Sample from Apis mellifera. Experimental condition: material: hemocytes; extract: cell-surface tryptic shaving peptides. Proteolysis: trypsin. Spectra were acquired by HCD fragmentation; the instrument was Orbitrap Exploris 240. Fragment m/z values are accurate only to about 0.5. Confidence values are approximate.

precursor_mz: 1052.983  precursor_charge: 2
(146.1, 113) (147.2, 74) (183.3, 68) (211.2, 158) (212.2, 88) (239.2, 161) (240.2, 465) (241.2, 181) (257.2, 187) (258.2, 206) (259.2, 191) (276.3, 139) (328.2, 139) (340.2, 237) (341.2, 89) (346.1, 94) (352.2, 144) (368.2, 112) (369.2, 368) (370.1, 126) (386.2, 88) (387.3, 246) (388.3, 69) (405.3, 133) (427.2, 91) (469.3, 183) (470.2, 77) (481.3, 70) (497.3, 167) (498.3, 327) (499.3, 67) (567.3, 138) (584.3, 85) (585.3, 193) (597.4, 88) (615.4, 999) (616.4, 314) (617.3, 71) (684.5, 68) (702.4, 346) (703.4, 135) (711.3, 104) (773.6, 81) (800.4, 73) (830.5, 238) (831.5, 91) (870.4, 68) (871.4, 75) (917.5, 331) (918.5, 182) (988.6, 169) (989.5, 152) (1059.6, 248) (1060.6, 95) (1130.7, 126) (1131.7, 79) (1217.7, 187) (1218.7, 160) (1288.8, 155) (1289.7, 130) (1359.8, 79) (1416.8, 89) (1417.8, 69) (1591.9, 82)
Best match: QQEESSGAASAAASGASPLEEK, probability 99%
Modifications: none
Calculated monoisotopic mass: 2103.9556 Da
Matched intensity: 75%
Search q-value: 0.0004
Taxon: Apis mellifera
Observed mass: 2103.951 Da
Stretches of unproven order: E4-S6, P18-L19
Fragment assignments: 147.2 is y1, 239.2 is b2-18, 240.2 is b2-17, 257.2 is b2, 258.2 is y2-18, 276.3 is y2, 368.2 is b3-18, 369.2 is b3-17, 370.1 is b3-17 iso1, 386.2 is b3, 387.3 is y3-18, 405.3 is y3, 497.3 is b4-18, 498.3 is b4-17, 499.3 is b4-17 iso1, 584.3 is b5-18, 585.3 is b5-17, 597.4 is y5-18, 615.4 is y5, 616.4 is y5 iso1, 684.5 is y6-18, 702.4 is y6, 703.4 is y6 iso1, 773.6 is y7, 800.4 is b8-17, 830.5 is y8, 831.5 is y8 iso1, 870.4 is b9-18, 871.4 is b9-17, 917.5 is y9, 918.5 is y9 iso1, 988.6 is y10, 1059.6 is y11, 1060.6 is y11 iso1, 1130.7 is y12, 1131.7 is y12 iso1, 1217.7 is y13, 1218.7 is y13 iso1, 1288.8 is y14, 1289.7 is y14 iso1, 1359.8 is y15, 1416.8 is y16, 1417.8 is y16 iso1